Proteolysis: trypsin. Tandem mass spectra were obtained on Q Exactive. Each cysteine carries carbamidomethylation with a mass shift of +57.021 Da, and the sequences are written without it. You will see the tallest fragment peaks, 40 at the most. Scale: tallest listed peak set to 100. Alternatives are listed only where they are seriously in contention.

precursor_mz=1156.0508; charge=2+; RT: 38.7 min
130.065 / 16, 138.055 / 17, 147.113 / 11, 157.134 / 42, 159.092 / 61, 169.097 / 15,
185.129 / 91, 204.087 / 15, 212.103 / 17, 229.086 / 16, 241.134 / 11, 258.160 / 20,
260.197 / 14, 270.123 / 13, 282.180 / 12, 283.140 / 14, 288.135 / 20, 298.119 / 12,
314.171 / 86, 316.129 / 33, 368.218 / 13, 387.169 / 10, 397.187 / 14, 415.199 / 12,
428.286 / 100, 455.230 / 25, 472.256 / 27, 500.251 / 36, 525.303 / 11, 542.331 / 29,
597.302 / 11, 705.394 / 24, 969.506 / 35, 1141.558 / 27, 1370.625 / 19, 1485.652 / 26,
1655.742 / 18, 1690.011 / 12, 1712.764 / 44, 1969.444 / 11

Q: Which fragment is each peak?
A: 428.286 [y4] | 185.129 [b2] | 314.171 [b3] | 159.092 [imm(W)] | 1712.764 [y16] | 157.134 [a2] | 500.251 [b4] | 969.506 [y8] | 316.129 [internal EW] | 542.331 [y5] | 472.256 [a4] | 1141.558 [y10] | 1485.652 [y13] | 705.394 [y6] | 288.135 [internal EW-CO] | 1370.625 [y12] | 1655.742 [y15] | 212.103 [internal NP] | 169.097 [internal PA] | 397.187 [internal EWV-H2O] | 260.197 [y2] | 283.140 [internal NPA] | 298.119 [internal EW-H2O] | 415.199 [internal EWV] | 282.180 [internal PAL] | 147.113 [y1] | 525.303 [y5-NH3]

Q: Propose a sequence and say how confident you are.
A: ALEWVGGIDNDGDTYYNPALK
Confidence: 99%

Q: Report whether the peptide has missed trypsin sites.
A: None were missed.

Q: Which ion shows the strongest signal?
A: m/z 428.286 is identified as y4, representing the last 4 residues (PALK), charge 1+.

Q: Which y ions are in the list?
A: y1, y2, y4, y5, y6, y8, y10, y12, y13, y15 and y16.